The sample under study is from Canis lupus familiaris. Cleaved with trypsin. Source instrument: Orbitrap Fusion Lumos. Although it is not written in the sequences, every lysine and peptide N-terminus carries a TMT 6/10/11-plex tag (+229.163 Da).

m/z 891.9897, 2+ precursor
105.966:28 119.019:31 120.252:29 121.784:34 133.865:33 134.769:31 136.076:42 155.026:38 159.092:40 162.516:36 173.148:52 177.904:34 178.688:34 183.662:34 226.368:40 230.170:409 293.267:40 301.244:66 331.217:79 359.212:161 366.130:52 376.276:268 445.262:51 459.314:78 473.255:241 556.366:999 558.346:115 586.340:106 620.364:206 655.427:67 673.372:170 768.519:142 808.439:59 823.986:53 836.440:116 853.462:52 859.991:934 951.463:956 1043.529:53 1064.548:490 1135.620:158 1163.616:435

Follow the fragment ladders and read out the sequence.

Since the precursor at m/z 891.9897 has charge 2+, its neutral mass is 1781.965 Da.

In the b series, reading runs from the N-terminus and begins at a proton (1.007):
b1 359.212: +358.205 = E with the terminal +229.16
b2 473.255: +114.043 = N
b3 586.340: +113.085 = L/I
b4 673.372: +87.032 = S
b5 836.440: +163.068 = Y
b6 951.463: +115.023 = D
b7 1064.548: +113.085 = L/I
b8 1163.616: +99.068 = V
Spacing between the final b ion and MH+ minus water: 601.35 = an unassigned stretch

From these steps alone: ENLSYDLV[601.35 Da]. Each L may be isoleucine.

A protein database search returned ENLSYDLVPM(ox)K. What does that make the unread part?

- PM(ox)K(tmt): calculated 601.346, observed 601.35
The whole peptide comes to 1781.964 Da, against 1781.965 measured.

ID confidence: 99%
Peak identities: y3-CH4SO = 556.366; b6 = 951.463; precursor-CH4SO 2+ = 859.991; b7 = 1064.548; b8 = 1163.616; whole tag = 230.170; y1 = 376.276; b2 = 473.255; y3 = 620.364; b4 = 673.372; b1 = 359.212; a8 = 1135.620; y5-CH4SO = 768.519; b5 = 836.440; a3 = 558.346; b3 = 586.340; a1 = 331.217; y2-CH4SO = 459.314; a5 = 808.439; int SYD = 366.130; a2 = 445.262; imm(Y) = 136.076